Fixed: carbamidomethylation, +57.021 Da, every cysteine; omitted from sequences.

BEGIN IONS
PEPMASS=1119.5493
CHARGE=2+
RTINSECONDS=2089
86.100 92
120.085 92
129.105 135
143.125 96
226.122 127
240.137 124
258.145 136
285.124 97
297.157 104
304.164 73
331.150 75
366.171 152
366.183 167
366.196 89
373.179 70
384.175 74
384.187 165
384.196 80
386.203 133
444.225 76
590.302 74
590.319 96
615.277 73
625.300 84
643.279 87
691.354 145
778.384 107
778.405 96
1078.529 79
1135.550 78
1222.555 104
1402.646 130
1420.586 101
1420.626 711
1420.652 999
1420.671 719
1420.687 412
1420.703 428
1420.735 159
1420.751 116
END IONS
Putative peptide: GSVSAVGFLPTSGGGWSTSVEQK
Probability: 90%
Molecular formula: C98H152N26O34
Calculated mass: 2237.0964 Da
Intensity explained: 30%
Taxon: Streptomyces globisporus
Measured neutral mass: 2237.084 Da
Stretches of unproven order: G1-L9, P10-T11, G14-W16, S19-K23
Fragment matches: 226.122 (b3-H2O) | 258.145 (y2-NH3) | 304.164 (int VGF) | 384.187 (b5-H2O) | 386.203 (y3-H2O) | 590.319 (y5) | 691.354 (y6) | 778.384 (y7) | 1078.529 (y10) | 1135.550 (y11) | 1222.555 (y12) | 1402.646 (y14-H2O) | 1420.671 (y14)

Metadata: The biological source of the sample is Streptomyces globisporus. Experimental condition: material: mycelium; setting: rhizosphere isolate of wild medicinal plants; medium: ISP-4 broth; time: 3 days growth; extract: intracellular proteins, tryptic digest. For digestion, trypsin was used. Data were collected on TripleTOF 5600.